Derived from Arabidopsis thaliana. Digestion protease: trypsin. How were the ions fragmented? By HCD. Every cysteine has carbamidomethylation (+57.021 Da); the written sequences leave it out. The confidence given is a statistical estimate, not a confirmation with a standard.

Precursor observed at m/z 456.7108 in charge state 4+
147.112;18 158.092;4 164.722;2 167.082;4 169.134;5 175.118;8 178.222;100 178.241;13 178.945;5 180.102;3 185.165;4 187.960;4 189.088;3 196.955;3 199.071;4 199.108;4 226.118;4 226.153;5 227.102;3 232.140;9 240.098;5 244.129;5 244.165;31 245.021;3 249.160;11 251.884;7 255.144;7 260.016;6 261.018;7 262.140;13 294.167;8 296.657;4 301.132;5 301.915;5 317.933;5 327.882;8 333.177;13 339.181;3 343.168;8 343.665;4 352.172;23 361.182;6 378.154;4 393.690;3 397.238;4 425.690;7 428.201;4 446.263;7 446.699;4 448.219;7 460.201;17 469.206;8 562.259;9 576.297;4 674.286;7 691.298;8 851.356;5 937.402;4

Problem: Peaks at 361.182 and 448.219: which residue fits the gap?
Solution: gap=87.037; residue=serine (S); residue mass=87.032

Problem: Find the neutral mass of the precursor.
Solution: Subtract 1.00728 from the m/z and multiply the result by 4: 1822.814 Da.

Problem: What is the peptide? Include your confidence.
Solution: RHHGSQM(+15.99)SPVENSEGR - 0.99

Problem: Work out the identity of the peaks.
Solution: [(175.118, "y1"), (232.140, "y2"), (361.182, "y3"), (448.219, "y4"), (562.259, "y5"), (691.298, "y6"), (294.167, "b2"), (352.172, "b6++"), (425.690, "b7++"), (937.402, "b8"), (469.206, "b8++"), (158.092, "y1-NH3"), (343.168, "y3-H2O"), (460.201, "b8-H2O++")]